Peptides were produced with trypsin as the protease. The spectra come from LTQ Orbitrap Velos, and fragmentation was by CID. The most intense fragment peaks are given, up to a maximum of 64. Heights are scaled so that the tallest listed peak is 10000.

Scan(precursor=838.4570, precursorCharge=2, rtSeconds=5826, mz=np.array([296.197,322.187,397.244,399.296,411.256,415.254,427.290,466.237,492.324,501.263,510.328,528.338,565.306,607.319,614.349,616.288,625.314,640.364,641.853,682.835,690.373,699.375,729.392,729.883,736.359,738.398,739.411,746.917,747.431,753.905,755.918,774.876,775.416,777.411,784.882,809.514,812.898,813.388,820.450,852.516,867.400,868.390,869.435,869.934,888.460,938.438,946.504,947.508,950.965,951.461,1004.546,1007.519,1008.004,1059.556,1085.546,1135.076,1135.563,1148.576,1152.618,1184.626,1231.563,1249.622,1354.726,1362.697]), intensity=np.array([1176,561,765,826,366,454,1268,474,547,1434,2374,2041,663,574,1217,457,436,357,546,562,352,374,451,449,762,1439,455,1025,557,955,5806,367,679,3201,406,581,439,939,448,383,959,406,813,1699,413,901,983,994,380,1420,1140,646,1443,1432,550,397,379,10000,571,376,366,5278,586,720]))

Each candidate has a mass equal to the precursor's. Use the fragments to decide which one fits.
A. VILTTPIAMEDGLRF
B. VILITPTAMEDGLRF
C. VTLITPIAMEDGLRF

Chosen: C (VTLITPIAMEDGLRF).

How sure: firm, 99%
Peak annotations: y_10+ = 1148.58 | b_14++ = 755.92 | y_11+ = 1249.62 | b_5-H2O+ = 510.33 | b_5+ = 528.34 | y_13++ = 738.40 | b_4+ = 427.29 | b_3-H2O+ = 296.20 | b_14-H2O++ = 746.92 | y_7+ = 867.40 | y_8+ = 938.44 | a_4+ = 399.30 | y_6+ = 736.36 | y_12+ = 1362.70 | b_13+ = 1354.73 | b_8+ = 809.51 | y_5+ = 607.32 | y_2+ = 322.19 | y_13-H2O++ = 729.39 | y_13-NH3++ = 729.88 | y_11++ = 625.31 | b_11+ = 1184.63